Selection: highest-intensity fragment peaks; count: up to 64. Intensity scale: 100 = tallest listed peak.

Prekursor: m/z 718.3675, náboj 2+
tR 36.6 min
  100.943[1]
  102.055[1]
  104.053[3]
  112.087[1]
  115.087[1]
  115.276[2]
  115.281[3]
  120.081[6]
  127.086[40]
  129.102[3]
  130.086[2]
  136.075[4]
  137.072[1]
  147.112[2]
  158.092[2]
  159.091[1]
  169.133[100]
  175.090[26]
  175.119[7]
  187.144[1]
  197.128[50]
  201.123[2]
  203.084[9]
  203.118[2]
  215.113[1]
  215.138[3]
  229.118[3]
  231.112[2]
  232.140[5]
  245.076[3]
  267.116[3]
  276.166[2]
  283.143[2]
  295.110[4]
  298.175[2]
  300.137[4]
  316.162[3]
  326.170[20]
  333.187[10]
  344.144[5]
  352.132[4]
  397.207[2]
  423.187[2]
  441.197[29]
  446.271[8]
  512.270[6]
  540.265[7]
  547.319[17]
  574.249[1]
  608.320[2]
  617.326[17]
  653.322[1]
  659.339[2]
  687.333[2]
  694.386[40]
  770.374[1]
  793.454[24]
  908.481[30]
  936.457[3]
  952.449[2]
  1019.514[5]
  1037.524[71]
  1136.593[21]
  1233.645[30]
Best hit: AMPVEDVFTITGR (99%)
Mods: none | Molecular formula: C63H102N16O20S | Neutral mass: 1434.720 Da | Termini: one end was not made by the enzyme | Order not shown by the fragments: A1-M2
Explained peaks:
* 175.119 = y1
* 232.140 = y2
* 333.187 = y3
* 446.271 = y4
* 547.319 = y5
* 694.386 = y6
* 793.454 = y7
* 908.481 = y8
* 1037.524 = y9
* 1136.593 = y10
* 1233.645 = y11
* 617.326 = y11 2+
* 203.084 = b2
* 300.137 = b3
* 158.092 = y1-NH3
* 215.113 = y2-NH3
* 316.162 = y3-NH3
* 1019.514 = y9-H2O
* 608.320 = y11-H2O 2+
* 175.090 = a2
* 169.133 = internal PV-CO
* 187.144 = internal TI-CO
* 197.128 = internal PV
* 201.123 = internal VE-CO
* 215.138 = internal TI
* 229.118 = internal VE
* 245.076 = internal ED
* 326.170 = internal PVE
* 344.144 = internal VED
* 441.197 = internal PVED
* 540.265 = internal PVEDV
* 687.333 = internal PVEDVF
* 102.055 = immonium E
* 104.053 = immonium M
* 112.087 = immonium R-NH3
* 120.081 = immonium F

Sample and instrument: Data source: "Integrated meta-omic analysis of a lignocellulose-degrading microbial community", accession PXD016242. Sample conditions: organism: SEM1b microbial consortium (Ruminiclostridium thermocellum, Coprothermobacter proteolyticus, Methanothermobacter thermautotrophicus and others); material: cells from culture; medium: spruce cellulose medium; time: 13 h. Digested with trypsin. Instrument = Q Exactive; fragmentation = HCD.